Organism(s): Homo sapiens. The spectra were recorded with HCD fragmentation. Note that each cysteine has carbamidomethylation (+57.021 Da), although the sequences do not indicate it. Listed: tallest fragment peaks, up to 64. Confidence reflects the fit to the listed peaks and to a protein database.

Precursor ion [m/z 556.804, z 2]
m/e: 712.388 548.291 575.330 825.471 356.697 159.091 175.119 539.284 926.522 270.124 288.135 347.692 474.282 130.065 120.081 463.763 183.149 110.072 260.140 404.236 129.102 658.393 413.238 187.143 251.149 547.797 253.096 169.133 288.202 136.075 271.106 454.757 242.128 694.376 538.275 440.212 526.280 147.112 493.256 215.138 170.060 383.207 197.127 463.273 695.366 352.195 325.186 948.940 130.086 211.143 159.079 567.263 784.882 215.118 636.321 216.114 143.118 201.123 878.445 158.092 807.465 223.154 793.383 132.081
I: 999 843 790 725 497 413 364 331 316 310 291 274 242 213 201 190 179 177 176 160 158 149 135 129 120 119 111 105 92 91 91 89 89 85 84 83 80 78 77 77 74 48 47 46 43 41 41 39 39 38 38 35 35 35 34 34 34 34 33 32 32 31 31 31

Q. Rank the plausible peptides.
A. {"WTIHTWIR": 0.99}

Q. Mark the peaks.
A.
y1: 175.119
y2: 288.202
y3: 474.282
y4: 575.330
y5: 712.388
y5++: 356.697
y6: 825.471
y6++: 413.238
y7: 926.522
y7++: 463.763
b2: 288.135
b4: 538.275
y1-NH3: 158.092
y5-H2O: 694.376
y5-NH3: 695.366
y5-H2O++: 347.692
y6-H2O: 807.465
y6-H2O++: 404.236
y7-H2O++: 454.757
b2-H2O: 270.124
b3-H2O: 383.207
a2: 260.140
parent-H2O++: 547.797
parent-NH3++: 548.291
internal TI-CO: 187.143
internal TI-H2O: 197.127
internal TI: 215.138
internal IH-CO: 223.154
internal IH: 251.149
internal TIH: 352.195
imm(H): 110.072
imm(W): 159.091

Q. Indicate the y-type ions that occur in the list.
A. y1, y2, y3, y4, y5, y6 and y7.

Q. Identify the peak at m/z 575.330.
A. The peak at m/z 575.330 belongs to y4, i.e. the last 4 residues (TWIR), charge 1+.

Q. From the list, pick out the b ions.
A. b2 and b4.

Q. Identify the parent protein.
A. Small ribosomal subunit protein mS27 (MRPS27, Q92552), residues 107 to 114.